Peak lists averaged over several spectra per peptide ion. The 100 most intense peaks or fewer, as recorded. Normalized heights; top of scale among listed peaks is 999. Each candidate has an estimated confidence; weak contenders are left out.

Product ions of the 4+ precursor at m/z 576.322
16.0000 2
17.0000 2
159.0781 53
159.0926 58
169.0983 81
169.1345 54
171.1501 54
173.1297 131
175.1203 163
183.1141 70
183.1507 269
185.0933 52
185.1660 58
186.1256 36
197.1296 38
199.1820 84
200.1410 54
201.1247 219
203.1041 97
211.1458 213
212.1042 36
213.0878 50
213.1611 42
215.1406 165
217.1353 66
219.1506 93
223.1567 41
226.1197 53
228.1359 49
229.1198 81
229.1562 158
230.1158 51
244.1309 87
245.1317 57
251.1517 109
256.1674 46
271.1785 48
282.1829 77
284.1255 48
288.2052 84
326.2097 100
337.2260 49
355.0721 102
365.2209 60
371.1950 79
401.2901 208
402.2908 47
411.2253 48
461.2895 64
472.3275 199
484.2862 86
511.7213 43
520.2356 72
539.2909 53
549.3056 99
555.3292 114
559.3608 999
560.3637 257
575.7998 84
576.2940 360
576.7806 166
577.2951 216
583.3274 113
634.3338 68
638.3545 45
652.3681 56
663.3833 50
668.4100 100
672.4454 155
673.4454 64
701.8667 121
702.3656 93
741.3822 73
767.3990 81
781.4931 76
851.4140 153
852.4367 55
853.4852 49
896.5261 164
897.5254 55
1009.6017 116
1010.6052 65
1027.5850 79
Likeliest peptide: LSPIAEQLDKISDGYISALLR
Est. probability: 90%
Modified residues: none; Chemical formula: C103H172N26O33; Matched intensity: 35%; Backbone bonds with an ion: 7 of 20; Protein match: Cytosol aminopeptidase (pepA, P68767); Position in protein: 28-48; Taxon: Escherichia coli
Assignments: 175.12 y1, 288.21 y2, 401.29 y3, 472.33 y4, 559.36 y5, 672.45 y6, 201.12 b2, 271.18 y2-NH3, 183.11 b2-H2O, 173.13 a2, 282.18 internal-PIA, 371.20 internal-EQL, 411.23 internal-PIAE, 539.29 internal-PIAEQ, 652.37 internal-PIAEQL, 402.29 y3+i, 560.36 y5+i, 673.45 y6+i

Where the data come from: The material is from Escherichia coli. Peptide fragmentation: HCD.